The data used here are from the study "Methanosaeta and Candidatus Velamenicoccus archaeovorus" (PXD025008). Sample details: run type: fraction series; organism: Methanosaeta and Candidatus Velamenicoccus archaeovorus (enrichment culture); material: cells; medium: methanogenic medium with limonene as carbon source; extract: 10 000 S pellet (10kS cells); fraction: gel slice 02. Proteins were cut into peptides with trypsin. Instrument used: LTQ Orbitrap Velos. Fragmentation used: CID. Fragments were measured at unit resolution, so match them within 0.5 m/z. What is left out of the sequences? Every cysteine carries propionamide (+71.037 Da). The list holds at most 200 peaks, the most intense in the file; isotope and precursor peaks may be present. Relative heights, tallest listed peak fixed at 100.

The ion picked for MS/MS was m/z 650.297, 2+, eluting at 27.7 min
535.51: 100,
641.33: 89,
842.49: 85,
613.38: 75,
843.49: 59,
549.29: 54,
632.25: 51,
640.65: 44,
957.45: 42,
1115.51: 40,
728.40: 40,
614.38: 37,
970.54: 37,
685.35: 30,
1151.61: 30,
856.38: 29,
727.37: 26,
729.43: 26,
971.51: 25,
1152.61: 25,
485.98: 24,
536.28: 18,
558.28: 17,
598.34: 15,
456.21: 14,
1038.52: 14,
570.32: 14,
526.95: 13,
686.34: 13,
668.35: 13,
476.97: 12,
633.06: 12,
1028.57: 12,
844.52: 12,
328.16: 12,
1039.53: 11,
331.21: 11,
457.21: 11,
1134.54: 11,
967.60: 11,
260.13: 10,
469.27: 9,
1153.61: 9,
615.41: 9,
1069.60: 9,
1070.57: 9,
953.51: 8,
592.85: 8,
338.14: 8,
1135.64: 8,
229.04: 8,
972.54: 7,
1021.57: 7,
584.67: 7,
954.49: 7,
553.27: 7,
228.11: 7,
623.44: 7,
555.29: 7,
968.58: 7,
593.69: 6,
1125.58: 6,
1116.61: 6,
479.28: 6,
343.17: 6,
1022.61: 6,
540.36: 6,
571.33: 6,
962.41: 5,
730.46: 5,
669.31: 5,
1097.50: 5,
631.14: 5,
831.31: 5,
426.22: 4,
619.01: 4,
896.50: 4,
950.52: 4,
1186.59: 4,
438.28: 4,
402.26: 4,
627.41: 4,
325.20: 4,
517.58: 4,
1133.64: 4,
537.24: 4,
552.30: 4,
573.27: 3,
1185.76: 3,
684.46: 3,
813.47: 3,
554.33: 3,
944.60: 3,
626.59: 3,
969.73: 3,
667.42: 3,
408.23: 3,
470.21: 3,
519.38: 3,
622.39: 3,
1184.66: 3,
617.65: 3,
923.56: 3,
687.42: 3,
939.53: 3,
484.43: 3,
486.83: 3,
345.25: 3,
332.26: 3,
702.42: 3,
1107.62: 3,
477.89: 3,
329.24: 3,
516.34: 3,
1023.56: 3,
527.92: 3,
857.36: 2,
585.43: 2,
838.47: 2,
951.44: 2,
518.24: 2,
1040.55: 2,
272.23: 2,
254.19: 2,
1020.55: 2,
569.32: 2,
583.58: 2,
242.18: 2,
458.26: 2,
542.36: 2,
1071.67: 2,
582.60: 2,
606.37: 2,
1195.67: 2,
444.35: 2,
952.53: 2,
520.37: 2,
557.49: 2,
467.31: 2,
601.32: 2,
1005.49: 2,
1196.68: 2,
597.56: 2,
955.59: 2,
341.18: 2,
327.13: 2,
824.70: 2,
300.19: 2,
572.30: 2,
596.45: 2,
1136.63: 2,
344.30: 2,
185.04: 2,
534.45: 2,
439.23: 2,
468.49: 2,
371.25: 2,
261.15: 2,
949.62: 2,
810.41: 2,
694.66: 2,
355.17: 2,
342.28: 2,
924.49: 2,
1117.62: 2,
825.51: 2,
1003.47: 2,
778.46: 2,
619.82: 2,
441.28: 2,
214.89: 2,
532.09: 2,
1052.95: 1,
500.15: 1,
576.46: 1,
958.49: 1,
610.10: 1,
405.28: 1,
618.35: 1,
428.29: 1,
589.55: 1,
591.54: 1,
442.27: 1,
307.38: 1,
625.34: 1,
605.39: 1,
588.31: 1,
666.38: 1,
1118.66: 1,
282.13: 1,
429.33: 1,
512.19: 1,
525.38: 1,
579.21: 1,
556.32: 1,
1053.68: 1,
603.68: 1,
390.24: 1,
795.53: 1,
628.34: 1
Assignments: 338.14 y2, 469.27 y3, 598.34 y4, 727.37 y5, 856.38 y6, 957.45 y7, 1028.57 y8, 1115.51 y9, 558.28 y9++, 1186.59 y10, 272.23 b3, 343.17 b4, 444.35 b5, 573.27 b6, 702.42 b7, 962.41 b9, 1125.58 b10, 838.47 y6-H2O, 254.19 b3-H2O, 325.20 b4-H2O, 426.22 b5-H2O, 555.29 b6-H2O, 813.47 b8-H2O, 641.33 parent-H2O++, 470.21 y3 isotope, 556.32 b6-H2O isotope, 857.36 y6 isotope, 958.49 y7 isotope, 1116.61 y9 isotope
Possible identities:
- LASATEEEMYR | 99%
Modified residues: none; Intensity explained: 21%; Bond coverage: 10 of 10; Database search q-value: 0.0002; Observed mass: 1298.579 Da